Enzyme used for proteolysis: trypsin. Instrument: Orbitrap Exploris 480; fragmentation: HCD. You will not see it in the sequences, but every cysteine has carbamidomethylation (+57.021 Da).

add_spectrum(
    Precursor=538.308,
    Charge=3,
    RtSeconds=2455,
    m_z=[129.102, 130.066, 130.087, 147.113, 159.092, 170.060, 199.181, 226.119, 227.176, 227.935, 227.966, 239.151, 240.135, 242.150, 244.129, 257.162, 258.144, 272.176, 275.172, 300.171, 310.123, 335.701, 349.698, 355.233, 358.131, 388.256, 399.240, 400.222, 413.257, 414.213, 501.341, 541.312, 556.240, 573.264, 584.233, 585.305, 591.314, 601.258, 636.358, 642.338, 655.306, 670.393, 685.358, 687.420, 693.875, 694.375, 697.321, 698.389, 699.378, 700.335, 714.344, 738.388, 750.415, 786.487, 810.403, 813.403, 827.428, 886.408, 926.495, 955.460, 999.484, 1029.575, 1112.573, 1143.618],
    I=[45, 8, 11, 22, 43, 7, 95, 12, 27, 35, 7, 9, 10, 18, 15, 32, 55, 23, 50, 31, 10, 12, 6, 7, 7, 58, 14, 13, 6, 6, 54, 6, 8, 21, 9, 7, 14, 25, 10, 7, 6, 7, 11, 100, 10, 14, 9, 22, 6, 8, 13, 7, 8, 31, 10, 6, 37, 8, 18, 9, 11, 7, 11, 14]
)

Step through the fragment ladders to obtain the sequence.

Precursor m/z 538.308 at 3+ works out to 1611.902 Da neutral mass.

y series, read from the C-terminus, starting from water plus a proton (19.018):
y1 147.113: +128.095 = K
y2 275.172: +128.059 = Q
y3 388.256: +113.084 = L/I
y4 501.341: +113.085 = L/I
y5 687.420: +186.079 = W
y6 786.487: +99.067 = V
y8 1029.575: +243.088 = possibly D + Q, or E + N, or G + W (order not shown)
y9 1143.618: +114.043 = N
How far from the last y ion to MH+? 469.29 = residues not identified by this step

b ions, from the N-terminus, starting at a proton (1.007):
b2 227.176: +226.169 = possibly L/I + L/I
b ion 698.389: +471.213 = residues not identified by this step
b ion 827.428: +129.039 = E
b ion 926.495: +99.067 = V
b ion 1112.573: +186.078 = W

Across the two ladders, b 227.176 to the complement of y 1143.618: 243.12 = possibly D + K, or R + S (order not shown)
Across the two ladders, b 698.389 to the complement of y 1029.575: 114.05 = N

Combined: <226.169><243.12>NNEVWLLQK. These steps give only the mass of each gap. Read L as L or I.

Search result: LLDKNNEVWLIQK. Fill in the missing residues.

226.169 Da is LL, whose residues add up to 226.168.
243.12 Da is DK, whose residues add up to 243.122.
Total: 1611.898 Da calculated, 1611.902 Da from the precursor.

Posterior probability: 99%
Explained peaks: 147.113 (y1), 275.172 (y2), 388.256 (y3), 501.341 (y4), 687.420 (y5), 786.487 (y6), 1029.575 (y8), 1143.618 (y9), 636.358 (y10^2), 693.875 (y11^2), 750.415 (y12^2), 227.176 (b2), 698.389 (b6), 349.698 (b6^2), 827.428 (b7), 414.213 (b7^2), 926.495 (b8), 1112.573 (b9), 129.102 (y1-18), 130.087 (y1-17), 257.162 (y2-18), 258.144 (y2-17), 670.393 (y5-17), 335.701 (y5-17^2), 685.358 (y11-17^2), 810.403 (b7-17), 199.181 (a2), 242.150 (int(IQ)), 244.129 (int(DK)), 272.176 (int(WL-28)), 300.171 (int(WL)), 355.233 (int(LIQ)), 399.240 (int(VWL)), 413.257 (int(WLI)), 541.312 (int(WLIQ)), 159.092 (imm. W), 694.375 (y11^2 M+1)